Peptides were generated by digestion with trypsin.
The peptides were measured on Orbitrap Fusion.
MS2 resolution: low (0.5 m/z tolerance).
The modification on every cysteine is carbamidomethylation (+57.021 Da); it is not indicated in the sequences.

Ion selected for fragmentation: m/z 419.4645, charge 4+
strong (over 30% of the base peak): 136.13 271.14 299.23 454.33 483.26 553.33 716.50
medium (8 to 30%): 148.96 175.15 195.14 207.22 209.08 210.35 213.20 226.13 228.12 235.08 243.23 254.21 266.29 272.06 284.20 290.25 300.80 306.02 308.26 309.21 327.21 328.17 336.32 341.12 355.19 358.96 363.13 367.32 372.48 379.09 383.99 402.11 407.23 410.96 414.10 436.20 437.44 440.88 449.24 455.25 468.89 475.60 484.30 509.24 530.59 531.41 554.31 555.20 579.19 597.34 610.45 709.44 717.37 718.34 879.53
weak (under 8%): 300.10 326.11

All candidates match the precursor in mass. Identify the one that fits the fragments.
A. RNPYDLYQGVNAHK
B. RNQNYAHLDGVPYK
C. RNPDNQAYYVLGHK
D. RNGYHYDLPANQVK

C

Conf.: confident, 99%
Annotated peaks: 136.13 [imm Y], 243.23 [a2], 271.14 [b2], 284.20 [y2], 299.23 [b5^2], 341.12 [y3], 454.33 [y4], 483.26 [b4], 484.30 [b4 iso1], 553.33 [y5], 554.31 [y5 iso1], 597.34 [b5], 716.50 [y6], 717.37 [y6 iso1], 879.53 [y7]